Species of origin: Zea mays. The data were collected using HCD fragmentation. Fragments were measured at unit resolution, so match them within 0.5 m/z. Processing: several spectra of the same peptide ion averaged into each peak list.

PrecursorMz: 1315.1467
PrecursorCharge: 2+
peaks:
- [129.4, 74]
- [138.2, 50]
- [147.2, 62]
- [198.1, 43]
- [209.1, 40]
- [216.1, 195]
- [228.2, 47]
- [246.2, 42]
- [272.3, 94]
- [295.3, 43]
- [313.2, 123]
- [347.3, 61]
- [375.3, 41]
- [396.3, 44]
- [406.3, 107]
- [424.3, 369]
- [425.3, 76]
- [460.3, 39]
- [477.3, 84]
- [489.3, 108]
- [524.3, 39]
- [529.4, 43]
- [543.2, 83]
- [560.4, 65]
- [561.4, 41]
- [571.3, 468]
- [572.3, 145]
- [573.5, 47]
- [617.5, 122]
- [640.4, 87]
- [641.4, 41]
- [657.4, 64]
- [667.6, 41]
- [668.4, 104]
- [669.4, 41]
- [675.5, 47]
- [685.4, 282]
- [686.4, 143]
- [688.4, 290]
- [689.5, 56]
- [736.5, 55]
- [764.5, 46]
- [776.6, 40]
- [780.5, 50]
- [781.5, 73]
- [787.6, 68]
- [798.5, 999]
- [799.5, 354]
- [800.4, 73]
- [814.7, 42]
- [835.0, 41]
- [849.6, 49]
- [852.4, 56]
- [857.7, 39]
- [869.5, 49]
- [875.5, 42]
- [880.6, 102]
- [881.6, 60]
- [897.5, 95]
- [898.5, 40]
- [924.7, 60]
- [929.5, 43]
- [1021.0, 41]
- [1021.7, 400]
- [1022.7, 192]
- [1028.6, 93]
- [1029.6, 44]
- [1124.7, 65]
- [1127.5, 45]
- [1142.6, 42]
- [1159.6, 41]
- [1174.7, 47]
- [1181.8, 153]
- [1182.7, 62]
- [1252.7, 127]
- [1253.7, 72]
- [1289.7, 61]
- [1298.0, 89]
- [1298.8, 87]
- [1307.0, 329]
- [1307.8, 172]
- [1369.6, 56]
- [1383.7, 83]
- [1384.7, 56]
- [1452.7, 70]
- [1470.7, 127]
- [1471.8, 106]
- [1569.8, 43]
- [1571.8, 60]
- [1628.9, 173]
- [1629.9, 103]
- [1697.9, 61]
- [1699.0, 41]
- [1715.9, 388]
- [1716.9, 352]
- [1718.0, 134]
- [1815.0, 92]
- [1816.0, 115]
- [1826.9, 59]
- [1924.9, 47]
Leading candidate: QPSQFNLVSGTSMAC[Carbamidomethyl]PHVAGAAATVK - 99%
Molecular formula: C112H181N33O36S2 | Theoretical neutral mass: 2628.2788 Da | Residues the ladder does not order: Q1-S3, Q4-L7, H17-V18, G20-A21
Fragment matches:
147.2,y1
198.1,a2
209.1,b2-NH3
228.2,y2-H2O
246.2,y2
295.3,b3-H2O
313.2,b3
347.3,y3
424.3,b4-NH3
425.3,b4-NH3 isotope
489.3,y5
571.3,b5-NH3
572.3,b5-NH3 isotope
617.5,y7
685.4,b6-NH3
686.4,b6-NH3 isotope
688.4,y8
689.5,y8 isotope
798.5,b7-NH3
799.5,b7-NH3 isotope
897.5,b8-NH3
898.5,b8-NH3 isotope
924.7,y10
1021.7,y11
1022.7,y11 isotope
1142.6,b11-NH3
1159.6,b11
1181.8,y12
1182.7,y12 isotope
1252.7,y13
1253.7,y13 isotope
1383.7,y14
1384.7,y14 isotope
1452.7,y15-H2O
1470.7,y15
1471.8,y15 isotope
1571.8,y16
1628.9,y17
1629.9,y17 isotope
1697.9,y18-H2O
1715.9,y18
1716.9,y18 isotope
1815.0,y19
1816.0,y19 isotope
1924.9,b18-NH3